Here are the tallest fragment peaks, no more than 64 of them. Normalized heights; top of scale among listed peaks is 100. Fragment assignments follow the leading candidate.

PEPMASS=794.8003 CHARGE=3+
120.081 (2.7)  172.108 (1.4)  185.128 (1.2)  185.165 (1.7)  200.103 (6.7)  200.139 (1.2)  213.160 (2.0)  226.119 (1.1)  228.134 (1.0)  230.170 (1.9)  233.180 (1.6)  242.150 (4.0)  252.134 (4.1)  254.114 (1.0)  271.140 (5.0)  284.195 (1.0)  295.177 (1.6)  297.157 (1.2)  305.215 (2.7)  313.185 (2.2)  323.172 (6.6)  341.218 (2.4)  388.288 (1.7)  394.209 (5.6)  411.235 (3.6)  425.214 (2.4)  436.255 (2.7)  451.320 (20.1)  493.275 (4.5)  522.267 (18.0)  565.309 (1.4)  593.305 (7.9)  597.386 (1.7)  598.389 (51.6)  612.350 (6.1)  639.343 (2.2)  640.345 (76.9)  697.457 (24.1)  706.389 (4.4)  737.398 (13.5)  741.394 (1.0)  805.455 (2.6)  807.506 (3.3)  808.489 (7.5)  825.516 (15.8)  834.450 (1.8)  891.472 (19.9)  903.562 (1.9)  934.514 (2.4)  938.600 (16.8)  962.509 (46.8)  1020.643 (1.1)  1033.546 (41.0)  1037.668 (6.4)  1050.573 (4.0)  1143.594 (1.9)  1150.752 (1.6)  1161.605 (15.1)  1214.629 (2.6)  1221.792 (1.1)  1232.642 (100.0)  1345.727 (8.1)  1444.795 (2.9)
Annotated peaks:
120.081  imm. F
172.108  int. AQ-CO
185.128  int. AL
185.165  int. LV-CO
200.103  int. AQ
200.139  int. QV-CO
213.160  int. LV
226.119  int. PGA
228.134  int. QV
242.150  int. LQ
252.134  int. PPG
271.140  int. AAQ
284.195  int. ALV
297.157  int. PGAA
305.215  cleaved tag
313.185  int. QAL
323.172  int. PPGA
341.218  int. VLQ
394.209  int. PPGAA
425.214  int. PGAAQ
436.255  b1
451.320  y1
493.275  b2
522.267  int. PPGAAQ
598.389  y2
612.350  a3
640.345  b3
697.457  y3
737.398  b4
807.506  y4-H2O
808.489  y4-NH3
825.516  y4
834.450  b5
891.472  b6
934.514  a7
938.600  y5
962.509  b7
1020.643  y6-NH3
1033.546  b8
1037.668  y6
1143.594  b9-H2O
1150.752  y7
1161.605  b9
1214.629  b10-H2O
1221.792  y8
1232.642  b10
1345.727  b11
1444.795  b12
Candidates, best first:
- (tmtpro)-MGFPPGAAQALVLQVFK(tmtpro), probability 99%
Mods: a TMTpro tag on the N-terminus and a TMTpro tag on K17
Theoretical neutral mass: 2381.3790 Da
Precursor mass error: +0.0 ppm
Bonds covered: 16 of 16

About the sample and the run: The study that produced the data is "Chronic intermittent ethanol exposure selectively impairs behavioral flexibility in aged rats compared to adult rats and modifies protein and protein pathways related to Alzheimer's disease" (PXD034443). In terms of species, the sample is from Rattus norvegicus. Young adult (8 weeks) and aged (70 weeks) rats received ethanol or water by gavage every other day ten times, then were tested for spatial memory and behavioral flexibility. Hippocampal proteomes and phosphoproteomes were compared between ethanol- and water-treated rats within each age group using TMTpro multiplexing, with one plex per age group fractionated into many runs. Sample details: material: hippocampus; time: aged (70 weeks old at start); tmt mix: ethanol gavage and water gavage rats; fraction: 4. The proteins underwent trypsin digestion. What were the spectra measured on? Q Exactive HF.